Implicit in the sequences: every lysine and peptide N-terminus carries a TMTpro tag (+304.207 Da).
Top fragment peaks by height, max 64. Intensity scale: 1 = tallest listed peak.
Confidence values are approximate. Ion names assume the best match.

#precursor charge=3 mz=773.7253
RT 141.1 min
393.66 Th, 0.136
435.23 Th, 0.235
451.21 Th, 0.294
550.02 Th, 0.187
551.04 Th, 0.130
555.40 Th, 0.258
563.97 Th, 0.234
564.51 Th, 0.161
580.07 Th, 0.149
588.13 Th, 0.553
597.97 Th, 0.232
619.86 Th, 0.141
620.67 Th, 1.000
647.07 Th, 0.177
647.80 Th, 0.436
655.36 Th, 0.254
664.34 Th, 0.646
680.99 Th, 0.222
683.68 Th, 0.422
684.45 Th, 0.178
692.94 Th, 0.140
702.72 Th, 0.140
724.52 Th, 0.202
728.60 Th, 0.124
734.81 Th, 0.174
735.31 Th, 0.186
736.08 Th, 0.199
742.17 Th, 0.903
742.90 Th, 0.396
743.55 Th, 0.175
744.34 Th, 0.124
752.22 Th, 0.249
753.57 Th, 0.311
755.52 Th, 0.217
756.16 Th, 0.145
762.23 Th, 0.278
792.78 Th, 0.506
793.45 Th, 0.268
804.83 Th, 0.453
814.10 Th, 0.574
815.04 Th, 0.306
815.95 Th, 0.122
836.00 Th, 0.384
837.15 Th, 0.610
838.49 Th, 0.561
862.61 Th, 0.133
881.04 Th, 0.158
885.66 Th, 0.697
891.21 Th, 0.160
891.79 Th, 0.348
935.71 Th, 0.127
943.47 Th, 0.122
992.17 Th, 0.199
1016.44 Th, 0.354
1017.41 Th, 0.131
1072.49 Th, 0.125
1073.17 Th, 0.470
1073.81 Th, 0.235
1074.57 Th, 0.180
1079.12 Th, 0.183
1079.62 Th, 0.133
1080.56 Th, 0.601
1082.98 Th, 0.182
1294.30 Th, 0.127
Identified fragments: 435.23 y3, 735.31 y6, 935.71 y8, 1079.62 y10, 753.57 y14^2+, 664.34 b9^2+, 692.94 b10^2+, 742.17 b11^2+, 792.78 b12^2+, 885.66 b14^2+, 1016.44 b16^2+, 1073.17 b17^2+, 655.36 b9-H2O^2+
Best match: AM(+15.99)QYPSEISGVTNADFLR
Confidence: 90%
Molecular formula: C95[13C]7H160N24[15N]2O33S
Error: +0.1 ppm
Intensity explained: 27%
Bonds covered: 10 of 17
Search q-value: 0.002
Precursor neutral mass: 2318.154 Da
Cleavage: one end was not made by the enzyme
Residues the ladder does not order: A1-Y4, P5-I8, N13-A14

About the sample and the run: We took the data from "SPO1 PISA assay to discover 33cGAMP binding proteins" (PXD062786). Biological source: Bacillus phage SPO1. Peptides were produced with trypsin as the protease. Tandem mass spectra were obtained on Orbitrap Eclipse by means of CID fragmentation. The fragment scans are low resolution (about ±0.5 m/z).